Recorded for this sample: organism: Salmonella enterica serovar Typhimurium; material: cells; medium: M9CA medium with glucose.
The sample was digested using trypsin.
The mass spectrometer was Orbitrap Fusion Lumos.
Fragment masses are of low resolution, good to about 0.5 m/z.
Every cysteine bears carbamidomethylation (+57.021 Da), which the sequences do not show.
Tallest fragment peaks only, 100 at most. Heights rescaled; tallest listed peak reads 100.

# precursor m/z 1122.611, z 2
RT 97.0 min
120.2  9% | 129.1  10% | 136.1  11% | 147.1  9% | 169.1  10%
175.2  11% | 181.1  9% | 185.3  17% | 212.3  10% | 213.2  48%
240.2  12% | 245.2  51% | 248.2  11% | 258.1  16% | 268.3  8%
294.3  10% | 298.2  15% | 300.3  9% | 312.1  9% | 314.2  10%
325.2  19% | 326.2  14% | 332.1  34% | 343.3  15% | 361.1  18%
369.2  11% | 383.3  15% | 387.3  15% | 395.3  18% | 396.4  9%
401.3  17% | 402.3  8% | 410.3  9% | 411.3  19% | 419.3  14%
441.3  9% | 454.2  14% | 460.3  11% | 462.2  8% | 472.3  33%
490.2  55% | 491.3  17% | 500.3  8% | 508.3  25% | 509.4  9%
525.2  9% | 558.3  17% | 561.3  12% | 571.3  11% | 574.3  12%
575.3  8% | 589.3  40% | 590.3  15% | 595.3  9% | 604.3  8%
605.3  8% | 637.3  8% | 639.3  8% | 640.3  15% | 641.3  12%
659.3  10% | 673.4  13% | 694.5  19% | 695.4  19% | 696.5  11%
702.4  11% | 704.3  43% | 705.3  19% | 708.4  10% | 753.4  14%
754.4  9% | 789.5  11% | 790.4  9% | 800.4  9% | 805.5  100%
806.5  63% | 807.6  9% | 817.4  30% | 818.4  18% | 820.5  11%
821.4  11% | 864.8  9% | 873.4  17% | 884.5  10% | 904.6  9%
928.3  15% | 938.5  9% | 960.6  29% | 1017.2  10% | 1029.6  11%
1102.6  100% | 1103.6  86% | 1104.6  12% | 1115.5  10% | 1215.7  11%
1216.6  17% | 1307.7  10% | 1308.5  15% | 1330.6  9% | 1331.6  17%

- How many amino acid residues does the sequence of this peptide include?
  21 residues long.

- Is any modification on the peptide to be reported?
  Yes. On the peptide: oxidation on M5.

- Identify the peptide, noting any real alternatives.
  VLLPM[Oxidation]SSAVDIPTVPAELFTK 99%

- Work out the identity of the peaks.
  120.2 [imm. F], 129.1 [y(1)-H2O], 147.1 [y(1)], 213.2 [b(2)], 248.2 [y(2)], 298.2 [a(3)], 326.2 [b(3)], 395.3 [y(3)], 508.3 [y(4)], 509.4 [y(4) isotope], 637.3 [y(5)], 639.3 [b(6)-H2O], 708.4 [y(6)], 805.5 [y(7)], 806.5 [y(7) isotope], 904.6 [y(8)], 1029.6 [b(10)], 1102.6 [y(10)], 1103.6 [y(10) isotope], 1215.7 [y(11)], 1330.6 [y(12)]

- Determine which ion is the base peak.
  The signal at m/z 805.5 is annotated y(7): the last 7 residues (PAELFTK), charge 1+.

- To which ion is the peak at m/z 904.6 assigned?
  The ion y(8) gives the peak at m/z 904.6; it corresponds to the last 8 residues (VPAELFTK), charge 1+.